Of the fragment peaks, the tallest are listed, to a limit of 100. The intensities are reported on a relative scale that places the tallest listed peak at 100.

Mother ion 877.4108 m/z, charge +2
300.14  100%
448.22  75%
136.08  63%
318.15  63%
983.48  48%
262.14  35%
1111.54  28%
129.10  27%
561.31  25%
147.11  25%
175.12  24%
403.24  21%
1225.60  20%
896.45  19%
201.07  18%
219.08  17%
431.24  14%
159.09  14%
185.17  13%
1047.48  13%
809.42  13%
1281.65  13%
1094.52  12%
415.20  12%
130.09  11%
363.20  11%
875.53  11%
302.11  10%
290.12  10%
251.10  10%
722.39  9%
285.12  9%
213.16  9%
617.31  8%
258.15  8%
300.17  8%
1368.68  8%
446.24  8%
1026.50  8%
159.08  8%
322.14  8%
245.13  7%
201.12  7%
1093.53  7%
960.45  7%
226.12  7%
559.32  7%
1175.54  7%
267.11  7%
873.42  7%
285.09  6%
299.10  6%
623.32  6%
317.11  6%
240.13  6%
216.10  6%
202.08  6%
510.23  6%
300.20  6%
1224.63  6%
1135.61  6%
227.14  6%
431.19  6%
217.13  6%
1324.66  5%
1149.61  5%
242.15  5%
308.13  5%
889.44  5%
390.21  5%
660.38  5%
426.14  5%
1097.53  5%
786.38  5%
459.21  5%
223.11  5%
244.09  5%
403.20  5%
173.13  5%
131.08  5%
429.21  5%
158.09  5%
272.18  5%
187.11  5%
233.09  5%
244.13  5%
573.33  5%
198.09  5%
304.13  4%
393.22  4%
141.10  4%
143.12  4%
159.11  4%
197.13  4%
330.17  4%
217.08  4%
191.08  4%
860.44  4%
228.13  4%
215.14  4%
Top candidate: SAYSGLQSSSYLM(+15.99)STR (0.99)
PTMs: oxidation on M13 | Precursor error: +4.7 ppm | Explained intensity: 28% | Bond coverage: 11 of 15 | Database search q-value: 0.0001 | Source protein: Neurofilament light polypeptide (NEFL, H0W9M5) | Protein's organism: Cavia porcellus | Order taken from the database: S1-A2, S4-L6, S14-T15
Peak labels:
a_2 131.08
Imm-Y 136.08
y_1-NH3 158.09
b_2 159.08
y_1 175.12
b_3-H2O 304.13
b_3 322.14
y_3 363.20
y_4-CH4SO 446.24
y_4 510.23
y_5-CH4SO 559.32
y_5 623.32
y_6-CH4SO 722.39
y_6 786.38
y_7-CH4SO 809.42
y_7 873.42
y_8-CH4SO 896.45
y_8 960.45
y_9-CH4SO 983.48
y_9 1047.48
y_10-CH4SO 1111.54
y_10 1175.54
y_11-CH4SO 1224.63
y_12-CH4SO 1281.65
y_13-CH4SO 1368.68

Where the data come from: Species listed for the study: Rattus norvegicus and Cavia porcellus. The sample: run type: fraction series; material: cochlea (whole tissue); health: healthy; extract: SDS-PAGE in-gel trypsin digest; fraction: gel slice 4. Cleavage enzyme: trypsin. Instrument and fragmentation method: Q Exactive, HCD.